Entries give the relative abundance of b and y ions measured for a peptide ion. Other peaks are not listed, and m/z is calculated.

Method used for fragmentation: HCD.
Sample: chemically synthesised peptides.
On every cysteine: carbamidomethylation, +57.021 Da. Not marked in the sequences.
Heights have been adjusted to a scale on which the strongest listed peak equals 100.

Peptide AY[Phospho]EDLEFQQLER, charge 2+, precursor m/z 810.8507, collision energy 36
175.119 35 y(1)
304.162 17 y(2)
315.074 100 b(2)
417.246 16 y(3)
444.117 25 b(3)
545.304 23 y(4)
559.144 39 b(4)
672.228 3 b(5)
673.363 34 y(5)
820.431 88 y(6)
949.474 81 y(7)
1062.558 40 y(8)
1177.585 38 y(9)
1306.627 30 y(10)

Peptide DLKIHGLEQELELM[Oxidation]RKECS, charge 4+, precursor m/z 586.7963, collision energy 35
106.050 37 y(1)
229.118 90 b(2)
266.081 98 y(2)
304.182 96 b(5)²⁺
332.692 100 b(6)²⁺
340.163 6 y(5)²⁺
357.213 17 b(3)
389.235 33 b(7)²⁺
394.527 4 y(9)³⁺
395.123 10 y(3)
413.681 10 y(6)²⁺
453.756 54 b(8)²⁺
469.249 4 b(12)³⁺
470.223 62 y(7)²⁺
470.297 35 b(4)
480.227 2 y(11)³⁺
517.785 37 b(9)²⁺
523.218 13 y(4)
534.744 40 y(8)²⁺
582.306 79 b(10)²⁺
591.286 73 y(9)²⁺
607.356 33 b(5)
625.629 73 y(15)³⁺
638.848 10 b(11)²⁺
655.808 58 y(10)²⁺
663.324 19 y(16)³⁺
664.378 40 b(6)
679.319 71 y(5)
693.702 4 b(17)³⁺
703.370 12 b(12)²⁺
706.022 71 y(17)³⁺
719.837 54 y(11)²⁺
743.717 4 y(18)³⁺
747.045 4 b(18)³⁺
777.462 13 b(7)
784.358 56 y(12)²⁺
826.355 15 y(6)
840.900 13 y(13)²⁺
869.411 44 y(14)²⁺
937.940 21 y(15)²⁺
939.439 19 y(7)
994.482 4 y(16)²⁺
1068.481 10 y(8)

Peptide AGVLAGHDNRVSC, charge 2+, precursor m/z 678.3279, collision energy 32
179.048 97 y(1)
228.134 79 b(3)
266.081 11 y(2)
341.218 19 b(4)
444.193 27 y(7)²⁺
472.704 22 y(8)²⁺
496.257 18 b(10)²⁺
508.222 39 y(9)²⁺
564.764 36 y(10)²⁺
589.307 30 b(12)²⁺
614.299 15 y(11)²⁺
635.293 31 y(5)
642.809 14 y(12)²⁺
750.320 45 y(6)
887.379 37 y(7)
944.400 100 y(8)
1015.437 72 y(9)
1128.521 33 y(10)
1177.607 13 b(12)

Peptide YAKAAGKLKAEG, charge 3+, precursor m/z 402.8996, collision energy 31
205.082 5 y(2)
235.108 21 b(2)
259.153 3 y(5)²⁺
276.119 9 y(3)
323.200 6 y(6)²⁺
345.700 3 b(7)²⁺
351.711 12 y(7)²⁺
387.229 8 y(8)²⁺
402.242 6 b(8)²⁺
404.214 38 y(4)
422.748 26 y(9)²⁺
434.240 12 b(4)
486.795 77 y(10)²⁺
501.808 5 b(10)²⁺
505.277 5 b(5)
517.298 48 y(5)
522.314 100 y(11)²⁺
562.298 9 b(6)
645.393 5 y(6)
690.393 4 b(7)
702.414 20 y(7)
773.452 24 y(8)
844.489 46 y(9)

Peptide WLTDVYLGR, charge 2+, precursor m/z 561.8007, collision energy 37
175.119 21 y(1)
232.140 9 y(2)
300.171 9 b(2)
345.224 12 y(3)
508.288 32 y(4)
607.356 61 y(5)
722.383 27 y(6)
823.431 100 y(7)
936.515 30 y(8)

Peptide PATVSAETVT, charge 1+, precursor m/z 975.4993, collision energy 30
169.097 30 b(2)
270.145 100 b(3)
369.213 68 b(4)
456.245 36 b(5)
527.282 31 b(6)
656.325 65 b(7)
757.373 42 b(8)
856.441 16 b(9)

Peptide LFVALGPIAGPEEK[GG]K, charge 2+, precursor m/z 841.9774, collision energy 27
147.113 2 y(1)
261.160 27 b(2)
360.228 24 b(3)
389.251 6 y(2)
431.265 35 b(4)
518.293 3 y(3)
541.796 8 y(9)²⁺
544.349 11 b(5)
570.306 8 y(10)²⁺
601.371 11 b(6)
626.848 7 y(11)²⁺
662.367 8 y(12)²⁺
698.424 2 b(7)
711.901 8 y(13)²⁺
744.389 9 y(5)
785.435 2 y(14)²⁺
801.410 36 y(6)
811.508 3 b(8)
872.447 23 y(7)
882.545 4 b(9)
939.566 2 b(10)
985.531 3 y(8)
1082.584 72 y(9)
1139.605 100 y(10)
1252.690 27 y(11)
1323.727 17 y(12)
1422.795 5 y(13)

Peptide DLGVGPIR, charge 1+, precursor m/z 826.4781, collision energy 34
175.119 32 y(1)
229.118 4 b(2)
286.140 13 b(3)
385.208 2 b(4)
385.256 4 y(3)
442.230 2 b(5)
541.346 2 y(5)
598.367 6 y(6)
652.366 1 b(7)
711.451 100 y(7)

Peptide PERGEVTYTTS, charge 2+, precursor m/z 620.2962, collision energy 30
106.050 30 y(1)
207.098 100 y(2)
308.145 24 y(3)
383.204 14 b(3)
385.196 33 b(7)²⁺
466.727 29 b(8)²⁺
517.251 24 b(9)²⁺
569.268 17 b(5)
668.336 35 b(6)
769.384 83 b(7)
932.447 97 b(8)
1033.495 54 b(9)
1142.532 13 y(10)

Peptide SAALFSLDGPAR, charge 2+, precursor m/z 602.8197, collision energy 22
159.076 13 b(2)
175.119 3 y(1)
230.114 55 b(3)
343.198 47 b(4)
400.230 28 y(4)
488.267 9 y(9)²⁺
490.266 21 b(5)
515.257 33 y(5)
523.785 16 y(10)²⁺
577.298 8 b(6)
628.341 23 y(6)
690.382 4 b(7)
715.373 81 y(7)
805.409 7 b(8)
862.430 100 b(9)
975.526 18 y(9)
1046.563 9 y(10)

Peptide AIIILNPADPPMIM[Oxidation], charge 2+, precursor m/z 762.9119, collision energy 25
166.053 39 y(1)
185.128 6 b(2)
279.137 32 y(2)
298.213 31 b(3)
410.178 2 y(3)
411.297 44 b(4)
507.231 7 y(4)
524.381 23 b(5)
604.283 100 y(5)
638.424 26 b(6)
719.310 8 y(6)
735.476 1 b(7)
806.513 2 b(8)
887.400 45 y(8)
921.540 20 b(9)
1001.443 10 y(9)
1018.593 3 b(10)
1246.686 7 b(12)
1359.771 4 b(13)

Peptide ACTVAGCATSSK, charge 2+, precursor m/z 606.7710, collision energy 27
147.113 1 y(1)
232.075 46 b(2)
234.145 3 y(2)
321.177 7 y(3)
333.123 22 b(3)
391.179 2 y(8)²⁺
422.225 6 y(4)
432.191 9 b(4)
440.713 3 y(9)²⁺
491.237 2 y(10)²⁺
493.262 5 y(5)
503.228 4 b(5)
571.252 8 y(11)²⁺
653.292 7 y(6)
710.314 62 y(7)
781.351 100 y(8)
880.419 42 y(9)
981.467 78 y(10)

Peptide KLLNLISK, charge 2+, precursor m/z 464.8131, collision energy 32
147.113 27 y(1)
234.145 82 y(2)
242.186 9 b(2)
347.229 27 y(3)
355.270 9 b(3)
460.313 13 y(4)
469.313 9 b(4)
574.356 28 y(5)
582.397 30 b(5)
687.440 100 y(6)
695.481 12 b(6)
782.513 7 b(7)
800.524 75 y(7)